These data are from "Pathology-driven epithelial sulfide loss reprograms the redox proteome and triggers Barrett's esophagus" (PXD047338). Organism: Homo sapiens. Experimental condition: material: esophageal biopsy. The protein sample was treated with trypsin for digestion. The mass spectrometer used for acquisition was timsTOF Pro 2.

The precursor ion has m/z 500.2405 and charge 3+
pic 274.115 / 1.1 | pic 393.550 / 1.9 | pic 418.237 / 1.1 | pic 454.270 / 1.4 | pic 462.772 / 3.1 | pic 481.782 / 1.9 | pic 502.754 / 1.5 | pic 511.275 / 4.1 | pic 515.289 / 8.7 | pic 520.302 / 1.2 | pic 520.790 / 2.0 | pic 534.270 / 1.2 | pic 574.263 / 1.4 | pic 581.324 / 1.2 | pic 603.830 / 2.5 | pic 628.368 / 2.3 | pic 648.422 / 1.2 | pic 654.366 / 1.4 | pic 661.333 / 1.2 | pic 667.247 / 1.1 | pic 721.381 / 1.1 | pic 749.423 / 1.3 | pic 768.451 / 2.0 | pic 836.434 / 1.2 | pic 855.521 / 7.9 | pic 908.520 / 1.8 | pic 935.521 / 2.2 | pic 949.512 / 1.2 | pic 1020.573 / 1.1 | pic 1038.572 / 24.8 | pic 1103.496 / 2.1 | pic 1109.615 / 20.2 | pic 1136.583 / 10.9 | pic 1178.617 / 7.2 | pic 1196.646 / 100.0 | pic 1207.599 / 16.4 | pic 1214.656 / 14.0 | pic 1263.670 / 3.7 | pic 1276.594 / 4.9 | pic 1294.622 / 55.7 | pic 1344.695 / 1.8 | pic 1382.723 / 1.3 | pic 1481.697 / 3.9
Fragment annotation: {"274.115": "b3-H2O", "418.237": "y4", "462.772": "y9-H3PO4(2+)", "502.754": "y9-H2O(2+)", "515.289": "y5", "628.368": "y6", "855.521": "y8", "1038.572": "y10-H3PO4", "1109.615": "y11-H3PO4", "1196.646": "y12-H3PO4", "1207.599": "y11", "1276.594": "y12-H2O", "1294.622": "y12"}
Rank 1: GFSANS(ph)ARLPGVSR - 95%
Bonds covered: 6 of 13
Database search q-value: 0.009